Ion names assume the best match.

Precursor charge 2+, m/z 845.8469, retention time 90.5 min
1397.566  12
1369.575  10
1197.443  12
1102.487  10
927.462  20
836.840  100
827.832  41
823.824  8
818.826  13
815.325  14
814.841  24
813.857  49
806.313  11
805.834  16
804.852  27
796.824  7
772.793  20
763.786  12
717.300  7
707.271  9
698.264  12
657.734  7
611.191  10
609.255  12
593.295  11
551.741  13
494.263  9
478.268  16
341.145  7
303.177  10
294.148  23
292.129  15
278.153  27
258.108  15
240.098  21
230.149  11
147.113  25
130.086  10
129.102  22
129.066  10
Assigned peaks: none
Likeliest peptide: none found
Measured neutral mass: 1689.679 Da

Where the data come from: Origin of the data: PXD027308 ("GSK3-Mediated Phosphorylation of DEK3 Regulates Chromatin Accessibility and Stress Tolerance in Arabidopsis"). Derived from Arabidopsis thaliana. 10-day-old seedlings formaldehyde cross-linked; nuclei isolated, chromatin sonicated; anti-GFP immunoprecipitation; glycine elution, trypsin digestion; nanoLC (UltiMate 3000, 2 h gradient) on Q Exactive. Sample details: material: seedling nuclei; time: 10 days old; genotype: DEK3-GFP wild type; treatment: GFP immunoprecipitation; extract: anti-GFP pull-down of cross-linked nuclear extract. Digestion: trypsin. Spectra were recorded on Q Exactive using HCD fragmentation.